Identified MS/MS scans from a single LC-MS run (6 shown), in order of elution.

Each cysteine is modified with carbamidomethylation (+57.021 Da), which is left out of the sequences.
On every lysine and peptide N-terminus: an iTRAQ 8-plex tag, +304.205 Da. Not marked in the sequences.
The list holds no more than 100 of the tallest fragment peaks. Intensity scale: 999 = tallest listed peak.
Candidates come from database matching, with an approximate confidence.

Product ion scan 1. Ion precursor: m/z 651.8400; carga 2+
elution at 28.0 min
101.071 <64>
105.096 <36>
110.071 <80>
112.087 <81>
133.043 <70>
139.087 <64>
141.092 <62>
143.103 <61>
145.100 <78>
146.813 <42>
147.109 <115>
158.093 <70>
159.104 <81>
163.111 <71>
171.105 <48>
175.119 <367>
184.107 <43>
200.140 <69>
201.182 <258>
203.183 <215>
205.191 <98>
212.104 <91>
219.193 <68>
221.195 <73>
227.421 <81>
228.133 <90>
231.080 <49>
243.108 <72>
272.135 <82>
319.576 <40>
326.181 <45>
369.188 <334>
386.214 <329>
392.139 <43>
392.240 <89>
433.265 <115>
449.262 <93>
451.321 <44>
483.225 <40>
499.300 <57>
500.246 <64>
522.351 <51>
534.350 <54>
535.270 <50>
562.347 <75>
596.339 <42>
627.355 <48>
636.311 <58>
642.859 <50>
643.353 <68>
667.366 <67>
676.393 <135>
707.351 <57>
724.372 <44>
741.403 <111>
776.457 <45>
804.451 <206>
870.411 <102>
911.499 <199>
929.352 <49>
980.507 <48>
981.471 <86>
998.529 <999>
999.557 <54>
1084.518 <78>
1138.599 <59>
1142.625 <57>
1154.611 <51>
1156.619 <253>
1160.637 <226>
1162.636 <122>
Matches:
- QYATCLSR: 90%
Monoisotopic mass: 1301.6705 Da
Precursor mass error: -3.9 ppm
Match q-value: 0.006
Fragment annotation: immonium Q at 101.071 | immonium R-NH3 at 112.087 | immonium C(cam) at 133.043 | y1-NH3 at 158.093 | y1 at 175.119 | b1 at 433.265 | y4 at 535.270 | b2 at 596.339 | y5 at 636.311 | b3 at 667.366 | y6 at 707.351 | y7 at 870.411
Probable second peptide in the scan: SGLNQIPNR (2+), giving y3 at 386.214 | b2 at 449.262 | y4 at 499.300 | b3 at 562.347 | y5 at 627.355 | b4 at 676.393 | y6 at 741.403 | b5 at 804.451 | y8 at 911.499

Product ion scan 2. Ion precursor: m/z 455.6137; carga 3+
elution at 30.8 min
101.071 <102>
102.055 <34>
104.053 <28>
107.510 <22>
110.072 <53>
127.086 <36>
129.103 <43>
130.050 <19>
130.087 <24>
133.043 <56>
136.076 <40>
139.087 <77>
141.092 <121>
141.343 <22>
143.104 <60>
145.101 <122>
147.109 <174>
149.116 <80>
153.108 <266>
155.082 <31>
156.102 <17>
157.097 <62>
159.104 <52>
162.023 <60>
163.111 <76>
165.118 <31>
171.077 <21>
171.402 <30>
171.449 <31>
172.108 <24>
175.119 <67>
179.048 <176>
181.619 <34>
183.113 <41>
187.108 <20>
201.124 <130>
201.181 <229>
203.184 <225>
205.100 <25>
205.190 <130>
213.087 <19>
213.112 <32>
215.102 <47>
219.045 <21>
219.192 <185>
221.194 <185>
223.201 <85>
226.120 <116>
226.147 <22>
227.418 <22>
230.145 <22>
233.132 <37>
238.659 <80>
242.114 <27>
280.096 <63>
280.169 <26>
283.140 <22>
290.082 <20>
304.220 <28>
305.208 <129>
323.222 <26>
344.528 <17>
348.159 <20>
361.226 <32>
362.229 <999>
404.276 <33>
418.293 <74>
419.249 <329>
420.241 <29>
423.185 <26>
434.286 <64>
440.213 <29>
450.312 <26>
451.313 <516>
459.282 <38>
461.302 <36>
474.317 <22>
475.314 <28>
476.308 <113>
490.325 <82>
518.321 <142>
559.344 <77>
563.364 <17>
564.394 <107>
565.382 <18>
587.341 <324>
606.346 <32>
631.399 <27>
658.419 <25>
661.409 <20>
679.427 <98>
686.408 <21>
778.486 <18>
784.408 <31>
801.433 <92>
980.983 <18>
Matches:
- GPQVDIK: 99%
Monoisotopic mass: 1363.8285 Da
Precursor mass error: -6.7 ppm
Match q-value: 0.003
Fragment annotation: immonium Q at 101.071 | intact tag at 305.208 | b1 at 362.229 | y1-NH3 at 434.286 | int. PQVD at 440.213 | y1 at 451.313 | b2 at 459.282 | a3 at 559.344 | y2 at 564.394 | b3 at 587.341 | y3-H2O at 661.409 | y3 at 679.427 | b4 at 686.408 | y4 at 778.486 | b5-NH3 at 784.408 | b5 at 801.433

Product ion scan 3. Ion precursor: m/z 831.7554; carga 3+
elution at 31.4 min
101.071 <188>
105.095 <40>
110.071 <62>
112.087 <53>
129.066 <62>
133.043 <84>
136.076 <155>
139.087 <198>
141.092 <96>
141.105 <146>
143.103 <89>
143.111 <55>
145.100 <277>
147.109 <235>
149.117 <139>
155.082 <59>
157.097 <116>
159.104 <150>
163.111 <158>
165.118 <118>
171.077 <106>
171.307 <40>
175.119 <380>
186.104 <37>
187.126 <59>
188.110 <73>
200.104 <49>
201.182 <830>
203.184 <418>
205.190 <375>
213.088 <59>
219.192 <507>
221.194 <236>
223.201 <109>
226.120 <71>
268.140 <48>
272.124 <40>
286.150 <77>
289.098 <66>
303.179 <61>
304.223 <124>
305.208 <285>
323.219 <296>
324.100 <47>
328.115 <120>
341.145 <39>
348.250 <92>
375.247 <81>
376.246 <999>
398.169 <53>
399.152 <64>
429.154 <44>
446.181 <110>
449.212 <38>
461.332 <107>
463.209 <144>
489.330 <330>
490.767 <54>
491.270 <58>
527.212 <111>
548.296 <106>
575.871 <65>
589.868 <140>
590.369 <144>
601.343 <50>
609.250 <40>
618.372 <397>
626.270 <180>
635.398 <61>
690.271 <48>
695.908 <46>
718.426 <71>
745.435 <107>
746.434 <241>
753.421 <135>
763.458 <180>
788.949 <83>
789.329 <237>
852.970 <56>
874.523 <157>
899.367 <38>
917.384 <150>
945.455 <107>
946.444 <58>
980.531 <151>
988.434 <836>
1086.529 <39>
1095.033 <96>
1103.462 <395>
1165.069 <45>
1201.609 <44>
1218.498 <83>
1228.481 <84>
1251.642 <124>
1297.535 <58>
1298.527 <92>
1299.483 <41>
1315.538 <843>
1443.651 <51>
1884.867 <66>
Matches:
- ALEQKPDDAQYYCQR: 99%
Monoisotopic mass: 2492.2579 Da
Precursor mass error: -5.4 ppm
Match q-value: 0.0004
Fragment annotation: immonium Q at 101.071 | immonium R-NH3 at 112.087 | immonium C(cam) at 133.043 | immonium Y at 136.076 | y1 at 175.119 | int. AQ at 200.104 | int. PD at 213.088 | y2-NH3 at 286.150 | int. CQ at 289.098 | y2 at 303.179 | int. YC at 324.100 | int. PDD at 328.115 | a1 at 348.250 | b1 at 376.246 | int. PDDA at 399.152 | y3-NH3 at 446.181 | a2 at 461.332 | y3 at 463.209 | b2 at 489.330 | int. PDDAQ at 527.212 | b5++ at 589.868 | b5++ isotope at 590.369 | y4-NH3 at 609.250 | b3 at 618.372 | y4 at 626.270 | int. PDDAQY at 690.271 | b7++ at 695.908 | b4 at 746.434 | b8++ at 753.421 | b9++ at 788.949 | y5 at 789.329 | b10++ at 852.970 | y6 at 917.384 | y7 at 988.434 | y8 at 1103.462 | y9 at 1218.498 | y10-H2O at 1297.535 | y10-NH3 at 1298.527 | y10 at 1315.538

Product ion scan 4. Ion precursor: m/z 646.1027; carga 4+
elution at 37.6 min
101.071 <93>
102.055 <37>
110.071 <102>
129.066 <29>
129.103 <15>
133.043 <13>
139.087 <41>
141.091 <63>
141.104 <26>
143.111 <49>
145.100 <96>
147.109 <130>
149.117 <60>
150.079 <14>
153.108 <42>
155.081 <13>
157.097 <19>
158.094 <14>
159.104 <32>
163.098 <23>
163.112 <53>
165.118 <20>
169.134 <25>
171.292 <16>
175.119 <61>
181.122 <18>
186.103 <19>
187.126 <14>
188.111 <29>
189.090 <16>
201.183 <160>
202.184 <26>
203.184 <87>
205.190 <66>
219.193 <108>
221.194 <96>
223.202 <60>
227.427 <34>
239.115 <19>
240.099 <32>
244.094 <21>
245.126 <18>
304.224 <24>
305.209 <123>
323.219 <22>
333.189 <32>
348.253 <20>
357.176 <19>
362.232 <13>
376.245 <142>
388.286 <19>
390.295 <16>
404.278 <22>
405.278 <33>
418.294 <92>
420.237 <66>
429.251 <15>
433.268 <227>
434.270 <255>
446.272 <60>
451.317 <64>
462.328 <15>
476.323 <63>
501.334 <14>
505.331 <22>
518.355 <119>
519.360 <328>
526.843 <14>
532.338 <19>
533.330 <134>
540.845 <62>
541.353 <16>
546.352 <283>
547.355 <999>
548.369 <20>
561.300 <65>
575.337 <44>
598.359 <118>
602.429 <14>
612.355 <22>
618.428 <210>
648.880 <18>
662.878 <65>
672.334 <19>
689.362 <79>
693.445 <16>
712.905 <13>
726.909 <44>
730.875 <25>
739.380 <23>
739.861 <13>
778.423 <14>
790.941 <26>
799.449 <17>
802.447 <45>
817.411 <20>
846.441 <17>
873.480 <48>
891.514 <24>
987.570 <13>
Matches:
- LTKEDEQQQALQDIASR: 99%
Monoisotopic mass: 2580.3969 Da
Precursor mass error: -5.9 ppm
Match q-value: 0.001
Fragment annotation: immonium Q at 101.071 | immonium E at 102.055 | y1-NH3 at 158.094 | y1 at 175.119 | y2-NH3 at 245.126 | y3 at 333.189 | a1 at 390.295 | b1 at 418.294 | y4-NH3 at 429.251 | y4 at 446.272 | b3++ at 476.323 | b2-H2O at 501.334 | b4-NH3++ at 532.338 | b4++ at 540.845 | y5 at 561.300 | b5++ at 598.359 | b6++ at 662.878 | y6-NH3 at 672.334 | y6 at 689.362 | b7++ at 726.909 | b8++ at 790.941 | y7 at 802.447 | b9-NH3++ at 846.441 | y8 at 873.480

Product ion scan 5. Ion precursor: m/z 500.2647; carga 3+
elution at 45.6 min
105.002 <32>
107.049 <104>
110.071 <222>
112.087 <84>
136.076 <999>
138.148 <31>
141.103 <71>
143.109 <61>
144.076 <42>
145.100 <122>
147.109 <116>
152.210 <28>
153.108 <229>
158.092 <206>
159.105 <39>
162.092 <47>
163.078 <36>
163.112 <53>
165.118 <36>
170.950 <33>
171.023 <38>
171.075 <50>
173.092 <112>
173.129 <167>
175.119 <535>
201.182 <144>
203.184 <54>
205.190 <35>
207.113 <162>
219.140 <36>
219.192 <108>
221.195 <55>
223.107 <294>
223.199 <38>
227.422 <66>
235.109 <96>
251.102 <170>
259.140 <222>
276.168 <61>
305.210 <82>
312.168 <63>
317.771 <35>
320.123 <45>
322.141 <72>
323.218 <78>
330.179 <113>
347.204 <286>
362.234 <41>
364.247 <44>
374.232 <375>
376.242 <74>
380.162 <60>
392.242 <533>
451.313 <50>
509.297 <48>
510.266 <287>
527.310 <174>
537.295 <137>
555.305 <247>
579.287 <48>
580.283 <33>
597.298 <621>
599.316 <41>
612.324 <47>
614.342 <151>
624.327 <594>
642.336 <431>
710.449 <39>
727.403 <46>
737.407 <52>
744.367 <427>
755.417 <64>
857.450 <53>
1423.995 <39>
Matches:
- SYSIFSYATR: 99%
Monoisotopic mass: 1497.7770 Da
Precursor mass error: -3.2 ppm
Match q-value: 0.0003
Fragment annotation: immonium R-NH3 at 112.087 | immonium Y at 136.076 | y1-NH3 at 158.092 | int. AT at 173.092 | y1 at 175.119 | int. FS-CO at 207.113 | int. YS-CO at 223.107 | int. FS at 235.109 | int. YS at 251.102 | y2-NH3 at 259.140 | y2 at 276.168 | intact tag at 305.210 | int. SYA at 322.141 | y3-NH3 at 330.179 | y3 at 347.204 | a1 at 364.247 | b1 at 392.242 | y4 at 510.266 | a2 at 527.310 | b2-H2O at 537.295 | b2 at 555.305 | y5-H2O at 579.287 | y5 at 597.298 | a3 at 614.342 | b3-H2O at 624.327 | b3 at 642.336 | b4-H2O at 737.407 | y6 at 744.367 | b4 at 755.417 | y7 at 857.450

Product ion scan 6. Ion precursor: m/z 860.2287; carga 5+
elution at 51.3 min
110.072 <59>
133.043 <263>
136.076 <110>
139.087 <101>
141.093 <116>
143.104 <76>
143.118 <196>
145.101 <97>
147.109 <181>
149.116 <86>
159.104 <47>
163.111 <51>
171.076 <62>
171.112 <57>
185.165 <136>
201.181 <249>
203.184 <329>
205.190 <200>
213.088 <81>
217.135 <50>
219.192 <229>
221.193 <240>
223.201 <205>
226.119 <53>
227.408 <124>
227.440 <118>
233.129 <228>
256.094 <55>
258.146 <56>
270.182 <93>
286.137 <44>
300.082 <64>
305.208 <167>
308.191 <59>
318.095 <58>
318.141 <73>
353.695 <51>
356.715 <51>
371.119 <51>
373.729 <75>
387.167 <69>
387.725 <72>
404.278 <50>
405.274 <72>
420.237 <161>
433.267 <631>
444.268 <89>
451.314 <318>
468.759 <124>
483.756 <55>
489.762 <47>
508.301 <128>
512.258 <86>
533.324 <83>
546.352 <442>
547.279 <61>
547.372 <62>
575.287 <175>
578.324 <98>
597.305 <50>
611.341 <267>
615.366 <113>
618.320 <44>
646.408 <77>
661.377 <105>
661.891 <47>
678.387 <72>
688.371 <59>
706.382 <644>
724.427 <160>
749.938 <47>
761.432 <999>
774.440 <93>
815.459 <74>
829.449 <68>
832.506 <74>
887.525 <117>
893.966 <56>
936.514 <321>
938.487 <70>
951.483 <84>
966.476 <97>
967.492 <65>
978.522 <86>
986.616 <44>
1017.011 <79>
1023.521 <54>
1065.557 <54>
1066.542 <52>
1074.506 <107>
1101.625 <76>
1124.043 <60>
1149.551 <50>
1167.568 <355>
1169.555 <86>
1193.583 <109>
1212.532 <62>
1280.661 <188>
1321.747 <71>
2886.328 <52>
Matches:
- QICPYGSGIIVGLDDSAVDMDECKEPDICK: 99%
Monoisotopic mass: 4296.1190 Da
Precursor mass error: -2.8 ppm
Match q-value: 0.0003
Fragment annotation: immonium C(cam) at 133.043 | immonium Y at 136.076 | int. SGI at 258.146 | int. IVG at 270.182 | int. GLD at 286.137 | int. PYG at 318.141 | a1 at 405.274 | y4++ at 420.237 | b1 at 433.267 | y1 at 451.314 | y5++ at 468.759 | b2 at 546.352 | y2 at 611.341 | a3 at 678.387 | b3-H2O at 688.371 | b3 at 706.382 | y3 at 724.427 | y8++ at 829.449 | y9++ at 893.966 | y5 at 936.514 | y10++ at 951.483 | y11++ at 1017.011 | b6 at 1023.521 | y6 at 1065.557 | y12++ at 1074.506 | y13++ at 1124.043 | b8-H2O at 1149.551 | b8 at 1167.568 | b9 at 1280.661 | y20-H2O at 2886.328

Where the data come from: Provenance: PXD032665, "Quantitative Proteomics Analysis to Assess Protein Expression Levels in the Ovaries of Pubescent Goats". The sample was prepared from Capra hircus. The proteins had been digested by trypsin. The data come from Q Exactive HF.